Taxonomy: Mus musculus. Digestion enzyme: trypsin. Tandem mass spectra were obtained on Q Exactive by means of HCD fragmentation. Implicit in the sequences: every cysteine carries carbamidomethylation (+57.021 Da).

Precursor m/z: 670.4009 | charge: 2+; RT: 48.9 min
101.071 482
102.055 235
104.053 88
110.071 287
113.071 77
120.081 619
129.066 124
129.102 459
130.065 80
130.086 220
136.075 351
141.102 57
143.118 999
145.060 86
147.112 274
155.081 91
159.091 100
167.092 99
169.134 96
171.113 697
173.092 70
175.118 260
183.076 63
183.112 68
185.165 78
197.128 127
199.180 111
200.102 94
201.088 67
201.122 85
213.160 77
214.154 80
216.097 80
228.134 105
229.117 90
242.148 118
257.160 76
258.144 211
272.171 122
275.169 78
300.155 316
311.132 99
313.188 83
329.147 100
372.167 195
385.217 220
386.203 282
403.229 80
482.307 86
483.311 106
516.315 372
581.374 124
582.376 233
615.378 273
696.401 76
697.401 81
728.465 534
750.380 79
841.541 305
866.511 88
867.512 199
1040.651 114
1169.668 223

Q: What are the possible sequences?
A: AVEAQILVLQQK
Assignment confidence: high, 99%

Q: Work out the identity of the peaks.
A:
Imm-Q 101.071
Imm-E 102.055
y1-H2O 129.102
y1-NH3 130.086
a2 143.118
y1 147.112
b2 171.113
internal-EA-CO 173.092
internal-EA-H2O 183.076
internal-LV-CO 185.165
internal-AQ 200.102
internal-EA 201.088
internal-VE-CO 201.122
internal-LV 213.160
internal-QI-CO 214.154
internal-VE 229.117
internal-QI 242.148
y2-H2O 257.160
y2-NH3 258.144
y2 275.169
b3 300.155
internal-EAQ-H2O 311.132
internal-AQI 313.188
internal-EAQ 329.147
y3-H2O 385.217
y3-NH3 386.203
y3 403.229
y4 516.315
y5 615.378
y6 728.465
y7 841.541
y9 1040.651
y10 1169.668
Likely co-fragmented peptide: IGGNEGIDVPIPR (2+), giving y1 175.118, b3 228.134, y2 272.171, y4 482.307, y5 581.374, y6 696.401, y8 866.511